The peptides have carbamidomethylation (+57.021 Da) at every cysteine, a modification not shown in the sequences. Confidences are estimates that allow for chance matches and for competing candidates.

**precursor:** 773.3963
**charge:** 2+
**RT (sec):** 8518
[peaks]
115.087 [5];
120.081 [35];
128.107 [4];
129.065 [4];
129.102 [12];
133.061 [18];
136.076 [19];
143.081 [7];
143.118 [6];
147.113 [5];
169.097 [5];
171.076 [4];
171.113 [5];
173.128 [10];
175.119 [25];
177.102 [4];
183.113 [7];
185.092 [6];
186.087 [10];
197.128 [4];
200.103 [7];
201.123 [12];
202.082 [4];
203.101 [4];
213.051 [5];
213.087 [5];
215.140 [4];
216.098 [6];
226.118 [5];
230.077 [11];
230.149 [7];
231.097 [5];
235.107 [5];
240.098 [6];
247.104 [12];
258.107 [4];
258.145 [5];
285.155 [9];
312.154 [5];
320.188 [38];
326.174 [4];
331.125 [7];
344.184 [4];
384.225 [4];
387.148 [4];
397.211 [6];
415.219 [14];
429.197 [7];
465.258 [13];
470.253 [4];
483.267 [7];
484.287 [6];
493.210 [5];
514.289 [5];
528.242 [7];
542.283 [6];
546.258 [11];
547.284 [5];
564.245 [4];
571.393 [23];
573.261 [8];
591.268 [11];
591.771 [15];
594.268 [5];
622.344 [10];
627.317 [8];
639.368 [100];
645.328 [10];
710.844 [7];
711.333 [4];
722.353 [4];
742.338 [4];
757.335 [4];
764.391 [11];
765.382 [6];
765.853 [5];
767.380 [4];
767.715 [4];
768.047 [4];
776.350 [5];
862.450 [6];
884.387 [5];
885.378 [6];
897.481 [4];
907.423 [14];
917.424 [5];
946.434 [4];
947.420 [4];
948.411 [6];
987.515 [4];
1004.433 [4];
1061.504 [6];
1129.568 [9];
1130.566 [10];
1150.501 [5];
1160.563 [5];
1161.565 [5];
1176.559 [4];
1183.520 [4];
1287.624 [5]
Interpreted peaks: {"175.119": "y1", "639.368": "y5", "231.097": "b2", "344.184": "b3", "415.219": "b4", "546.258": "b5", "645.328": "b6", "907.423": "b8", "622.344": "y5-NH3", "213.087": "b2-H2O", "326.174": "b3-H2O", "397.211": "b4-H2O", "627.317": "b6-H2O", "203.101": "a2", "764.391": "prec-H2O++", "465.258": "internal-PPNR", "493.210": "internal-MVFD", "120.081": "imm F"}
Candidate peptides:
1) ETLAMVFDPPNRR: confident, 99%
Molecular formula: C67H108N20O20S | Mass error: +0.7 ppm | Neutral mass: 1544.778 Da | Residues the ladder does not order: E1-T2, F7-D8, P9-R12

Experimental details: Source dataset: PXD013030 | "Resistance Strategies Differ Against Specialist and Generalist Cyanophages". Sample conditions: organism: Synechococcus; treatment: cyanophage infection. The protease used was trypsin. Fragmentation by HCD; spectra measured on Q Exactive.